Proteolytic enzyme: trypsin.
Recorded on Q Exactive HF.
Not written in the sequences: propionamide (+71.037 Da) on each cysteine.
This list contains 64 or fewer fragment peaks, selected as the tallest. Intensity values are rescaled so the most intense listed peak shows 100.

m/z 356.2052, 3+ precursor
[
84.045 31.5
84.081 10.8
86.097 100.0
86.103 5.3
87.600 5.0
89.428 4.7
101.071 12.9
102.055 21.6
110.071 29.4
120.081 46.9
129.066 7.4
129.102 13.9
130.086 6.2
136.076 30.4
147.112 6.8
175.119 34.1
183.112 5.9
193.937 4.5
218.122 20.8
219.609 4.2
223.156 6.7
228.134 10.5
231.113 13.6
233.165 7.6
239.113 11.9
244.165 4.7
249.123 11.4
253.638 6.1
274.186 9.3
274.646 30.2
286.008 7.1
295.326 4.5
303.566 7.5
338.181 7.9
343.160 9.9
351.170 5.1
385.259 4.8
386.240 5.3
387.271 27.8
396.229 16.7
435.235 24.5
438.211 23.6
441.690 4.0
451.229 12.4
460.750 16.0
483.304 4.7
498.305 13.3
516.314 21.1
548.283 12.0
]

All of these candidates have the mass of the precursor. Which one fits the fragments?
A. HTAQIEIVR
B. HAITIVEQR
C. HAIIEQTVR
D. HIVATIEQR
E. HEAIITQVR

Final answer: A, HTAQIEIVR.

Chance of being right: 99%
Labelled peaks:
* 175.119 = y1
* 274.186 = y2
* 387.271 = y3
* 516.314 = y4
* 239.113 = b2
* 438.211 = b4
* 219.609 = b4^2
* 498.305 = y4-18
* 84.045 = imm(E-18)
* 86.097 = imm(L/I)
* 101.071 = imm(Q)
* 102.055 = imm(E)
* 110.071 = imm(H)